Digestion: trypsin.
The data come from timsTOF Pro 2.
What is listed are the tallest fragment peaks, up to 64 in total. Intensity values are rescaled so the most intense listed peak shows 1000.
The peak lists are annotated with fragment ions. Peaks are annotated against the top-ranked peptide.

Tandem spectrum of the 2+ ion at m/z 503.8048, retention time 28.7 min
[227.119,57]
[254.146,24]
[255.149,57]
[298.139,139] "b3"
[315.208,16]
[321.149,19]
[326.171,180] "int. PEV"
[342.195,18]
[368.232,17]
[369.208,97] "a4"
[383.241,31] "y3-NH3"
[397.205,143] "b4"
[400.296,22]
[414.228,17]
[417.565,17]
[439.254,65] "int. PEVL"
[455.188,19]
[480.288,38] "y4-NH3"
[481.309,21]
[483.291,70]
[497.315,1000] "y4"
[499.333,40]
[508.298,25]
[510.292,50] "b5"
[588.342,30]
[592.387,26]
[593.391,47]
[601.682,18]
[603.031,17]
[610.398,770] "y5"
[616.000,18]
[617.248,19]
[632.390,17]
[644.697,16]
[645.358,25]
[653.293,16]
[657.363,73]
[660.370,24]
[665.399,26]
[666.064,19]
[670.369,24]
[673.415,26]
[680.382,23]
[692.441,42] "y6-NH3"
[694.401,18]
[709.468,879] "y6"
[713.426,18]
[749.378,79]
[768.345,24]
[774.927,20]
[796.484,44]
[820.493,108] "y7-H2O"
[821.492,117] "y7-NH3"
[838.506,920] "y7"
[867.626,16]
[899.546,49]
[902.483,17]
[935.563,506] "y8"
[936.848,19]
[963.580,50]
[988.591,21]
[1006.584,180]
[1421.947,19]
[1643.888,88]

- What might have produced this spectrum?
  APEVLPKPR
Confidence: firm
Other contenders: none